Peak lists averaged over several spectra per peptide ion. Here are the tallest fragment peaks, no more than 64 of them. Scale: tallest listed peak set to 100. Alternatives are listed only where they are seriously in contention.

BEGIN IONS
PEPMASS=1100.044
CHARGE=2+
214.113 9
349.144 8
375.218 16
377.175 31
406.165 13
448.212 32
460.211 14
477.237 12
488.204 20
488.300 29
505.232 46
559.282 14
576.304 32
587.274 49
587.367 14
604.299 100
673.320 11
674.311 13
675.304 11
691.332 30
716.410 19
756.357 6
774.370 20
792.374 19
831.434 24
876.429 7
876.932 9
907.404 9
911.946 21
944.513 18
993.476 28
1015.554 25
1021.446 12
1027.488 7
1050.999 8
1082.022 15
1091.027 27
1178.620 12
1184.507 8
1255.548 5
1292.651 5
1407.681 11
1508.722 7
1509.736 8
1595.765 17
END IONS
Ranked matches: {"VNYAGVSTN(+0.98)NYALDEVLEVK": 0.95}
Elemental formula: C97H151N23O35
Theoretical neutral mass: 2198.0743 Da
Residues the ladder does not order: V1-N2, E18-K20
Assigned peaks:
b2 214.113
NYA internal 349.144
y3 375.218
b3 377.175
NYAG internal 406.165
b4 448.212
a5 477.237
b5-NH3 488.204
y4 488.300
b5 505.232
a6 576.304
b6-NH3 587.274
y5 587.367
b6 604.299
b7-H2O 673.320
b7-NH3 674.311
b7-NH3 isotope 675.304
b7 691.332
y6 716.410
b8-H2O 774.370
b8 792.374
y7 831.434
y16^2 876.429
y16^2 isotope 876.932
b9 907.404
y17^2 911.946
y8 944.513
y18^2 993.476
y9 1015.554
b10 1021.446
prec-H2O^2 1091.027
y10 1178.620
b11 1184.507
b12 1255.548
y11 1292.651
y12 1407.681
y13 1508.722
y13 isotope 1509.736
y14 1595.765

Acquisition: Organism: Zea mays. Fragmentation type: CID.